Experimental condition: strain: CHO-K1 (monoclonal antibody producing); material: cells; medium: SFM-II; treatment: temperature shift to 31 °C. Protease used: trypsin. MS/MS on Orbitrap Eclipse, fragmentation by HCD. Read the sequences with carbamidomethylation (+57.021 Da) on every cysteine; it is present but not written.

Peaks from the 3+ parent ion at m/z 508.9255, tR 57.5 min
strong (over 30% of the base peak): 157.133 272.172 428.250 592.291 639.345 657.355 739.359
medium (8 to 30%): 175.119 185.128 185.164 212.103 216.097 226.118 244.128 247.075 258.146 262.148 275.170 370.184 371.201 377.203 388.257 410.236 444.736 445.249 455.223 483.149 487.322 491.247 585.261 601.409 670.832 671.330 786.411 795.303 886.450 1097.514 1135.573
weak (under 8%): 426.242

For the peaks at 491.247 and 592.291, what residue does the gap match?
Taking the difference yields 101.044, in agreement with threonine (T), residue mass 101.048.

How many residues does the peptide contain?
The peptide has 13 residues.

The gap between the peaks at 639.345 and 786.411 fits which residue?
The two peaks differ by 147.066; this matches phenylalanine (F), residue mass 147.068.

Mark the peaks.
- y3+, 377.203
- y4+, 491.247
- y5+, 592.291
- y6+, 739.359
- y6++, 370.184
- y9+, 1097.514
- y11++, 670.832
- b2+, 185.128
- b4+, 428.250
- b6+, 639.345
- b7+, 786.411
- y2-H2O+, 258.146
- b4-H2O+, 410.236
- a2+, 157.133
- internal PN, 212.103
- internal TN, 216.097
- internal KD, 244.128
- internal KDPN, 455.223
- y11++ isotope, 671.330

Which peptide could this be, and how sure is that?
ALKDPNFFTNTEK
Assignment confidence: 0.99

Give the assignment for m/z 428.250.
The signal at m/z 428.250 is annotated b4+: the first 4 residues (ALKD), charge 1+.

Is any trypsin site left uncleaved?
1 missed, following K3.

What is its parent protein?
Kinesin-like protein KIF15 (H671_4g13212, A0A061I2E3), residues 625 to 637; number of other genes with the same peptide: 2.